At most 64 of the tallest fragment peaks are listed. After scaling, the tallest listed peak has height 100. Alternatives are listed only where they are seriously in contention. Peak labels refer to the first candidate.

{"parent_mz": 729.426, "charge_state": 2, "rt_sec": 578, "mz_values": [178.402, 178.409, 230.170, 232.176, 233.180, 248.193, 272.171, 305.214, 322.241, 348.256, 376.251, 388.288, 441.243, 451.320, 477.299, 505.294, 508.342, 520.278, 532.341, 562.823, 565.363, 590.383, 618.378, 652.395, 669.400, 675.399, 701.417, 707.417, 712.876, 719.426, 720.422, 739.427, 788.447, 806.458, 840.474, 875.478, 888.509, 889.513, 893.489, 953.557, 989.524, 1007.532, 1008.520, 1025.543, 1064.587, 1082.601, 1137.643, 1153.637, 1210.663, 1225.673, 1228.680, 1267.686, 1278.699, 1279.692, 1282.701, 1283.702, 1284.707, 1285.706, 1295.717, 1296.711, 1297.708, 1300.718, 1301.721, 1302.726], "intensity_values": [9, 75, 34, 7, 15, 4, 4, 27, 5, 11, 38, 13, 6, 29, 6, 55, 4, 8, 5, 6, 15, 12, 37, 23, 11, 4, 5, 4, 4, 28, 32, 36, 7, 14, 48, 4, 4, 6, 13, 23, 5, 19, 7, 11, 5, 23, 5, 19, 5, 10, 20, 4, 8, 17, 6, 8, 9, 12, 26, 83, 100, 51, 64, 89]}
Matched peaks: y1+ = 451.320; y2+ = 565.363; y3+ = 652.395; y4+ = 739.427; y5+ = 840.474; y6+ = 953.557; y7+ = 1082.601; b1+ = 376.251; b2+ = 505.294; b3+ = 618.378; b4+ = 719.426; b5+ = 806.458; b6+ = 893.489; b7+ = 1007.532; y7-H2O+ = 1064.587; b4-H2O+ = 701.417; b5-H2O+ = 788.447; b6-H2O+ = 875.478; b7-H2O+ = 989.524; a1+ = 348.256; a2+ = 477.299; a3+ = 590.383; p-H2O++ = 720.422; cleaved tag = 305.214
Proposed sequence: [TMTpro]-AEITSSNK[TMTpro], 0.99
Mods: a TMTpro tag on the N-terminus and a TMTpro tag on K8
Matched intensity: 40%
Bond coverage: 7 of 7
Source protein: Leucine zipper transcription factor-like protein 1 (LZTFL1, Q9NQ48)
Residues: 120-127
Taxon: Homo sapiens
Precursor neutral mass: 1456.837 Da

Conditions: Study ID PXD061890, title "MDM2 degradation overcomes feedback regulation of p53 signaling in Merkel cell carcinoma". Organism(s): Homo sapiens. Protease for the digest: trypsin. MS/MS on Orbitrap Fusion Lumos, fragmentation by HCD.